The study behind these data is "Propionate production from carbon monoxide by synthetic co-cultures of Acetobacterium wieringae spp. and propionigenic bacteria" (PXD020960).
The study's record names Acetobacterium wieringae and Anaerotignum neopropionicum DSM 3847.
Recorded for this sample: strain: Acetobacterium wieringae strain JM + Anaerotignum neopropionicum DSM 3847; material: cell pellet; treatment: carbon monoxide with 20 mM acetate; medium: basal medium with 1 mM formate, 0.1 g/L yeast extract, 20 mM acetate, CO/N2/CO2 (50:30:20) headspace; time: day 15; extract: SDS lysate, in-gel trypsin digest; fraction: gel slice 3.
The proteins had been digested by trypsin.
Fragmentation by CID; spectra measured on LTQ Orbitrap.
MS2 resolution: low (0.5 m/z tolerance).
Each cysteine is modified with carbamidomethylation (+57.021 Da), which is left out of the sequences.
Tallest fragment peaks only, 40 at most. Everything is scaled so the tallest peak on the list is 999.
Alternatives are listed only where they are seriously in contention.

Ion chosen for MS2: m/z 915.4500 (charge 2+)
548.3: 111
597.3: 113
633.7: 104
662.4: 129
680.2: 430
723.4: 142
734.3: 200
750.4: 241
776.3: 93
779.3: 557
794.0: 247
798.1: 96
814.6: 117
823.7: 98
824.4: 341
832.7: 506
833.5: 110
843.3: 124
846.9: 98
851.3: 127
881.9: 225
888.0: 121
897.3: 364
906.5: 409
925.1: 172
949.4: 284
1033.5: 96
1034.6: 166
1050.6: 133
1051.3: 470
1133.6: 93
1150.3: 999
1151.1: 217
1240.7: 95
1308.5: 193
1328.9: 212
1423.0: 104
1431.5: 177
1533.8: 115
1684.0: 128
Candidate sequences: {"FTNLEEFGIVGTDQLF": "90%"}
Modifications: none; Theoretical neutral mass: 1828.8883 Da; Matched intensity: 42%; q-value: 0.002; Observed mass: 1828.885 Da; Peptide ends: one end was not made by the enzyme
Peak assignments: y_6 (680.2) | b_6 (734.3) | y_7 (779.3) | precursor-H2O^2 (906.5) | y_9 (949.4) | b_9-H2O (1033.5) | b_9 (1051.3) | b_10 (1150.3) | b_12 (1308.5)